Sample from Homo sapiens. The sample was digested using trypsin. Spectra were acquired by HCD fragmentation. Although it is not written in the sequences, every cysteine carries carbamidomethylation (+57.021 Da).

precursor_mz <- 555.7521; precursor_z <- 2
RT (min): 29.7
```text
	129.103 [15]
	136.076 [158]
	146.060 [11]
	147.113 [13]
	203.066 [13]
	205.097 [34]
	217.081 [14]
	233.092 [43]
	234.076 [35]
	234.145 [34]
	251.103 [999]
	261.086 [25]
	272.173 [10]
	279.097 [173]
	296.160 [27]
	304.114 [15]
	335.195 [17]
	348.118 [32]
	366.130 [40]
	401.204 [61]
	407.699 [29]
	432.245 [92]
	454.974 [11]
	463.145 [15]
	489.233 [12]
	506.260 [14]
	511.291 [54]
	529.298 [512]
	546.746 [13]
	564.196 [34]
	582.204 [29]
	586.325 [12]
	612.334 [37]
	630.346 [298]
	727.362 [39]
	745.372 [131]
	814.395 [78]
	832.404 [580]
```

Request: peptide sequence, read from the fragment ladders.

In neutral form, the 2+ precursor at m/z 555.7521 has a mass of 1109.490 Da.

Start at 19.018 (water plus a proton) and follow the y series from the C-terminus:
y1 147.113: +128.095 = K
y2 234.145: +87.032 = S
y3 335.195: +101.050 = T
y4 432.245: +97.050 = P
y5 529.298: +97.053 = P
y6 630.346: +101.048 = T
y7 745.372: +115.026 = D
y8 832.404: +87.032 = S
Subtract the last y ion from the whole peptide (MH+): 278.09 = a gap that could be D + Y, or F + M, or M + M(+15.99)

Start at 1.007 (a proton) and follow the b series from the N-terminus:
b2 279.097: +278.090 = a gap that could be D + Y, or F + M, or M + M(+15.99)
b3 366.130: +87.033 = S
b5 582.204: +216.074 = a gap that could be D + T, or E + S

So far the sequence reads (278.090 Da)SDTPPTSK, with masses in place of the unread parts.

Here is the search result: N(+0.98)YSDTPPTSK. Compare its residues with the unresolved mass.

278.090 Da is N(+0.98)Y, whose residues add up to 278.090.
Calculated mass 1109.488 Da; observed 1109.490 Da.

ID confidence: 0.99
Marked peaks: a2 at 251.103 | y8 at 832.404 | y5 at 529.298 | y6 at 630.346 | b2 at 279.097 | imm Y at 136.076 | y7 at 745.372 | y4 at 432.245 | y8-H2O at 814.395 | y5-H2O at 511.291 | b3 at 366.130 | y7-H2O at 727.362 | y6-H2O at 612.334 | b5-H2O at 564.196 | y2 at 234.145 | b3-H2O at 348.118 | y8-H2O^2 at 407.699 | b5 at 582.204 | internal-TPP at 296.160 | b2-H2O at 261.086 | y3 at 335.195 | b4-H2O at 463.145 | y1-H2O at 129.103 | internal-SDT at 304.114 | internal-DT at 217.081 | internal-SD at 203.066 | y1 at 147.113 | prec-H2O^2 at 546.746 | y9-H2O^2 at 489.233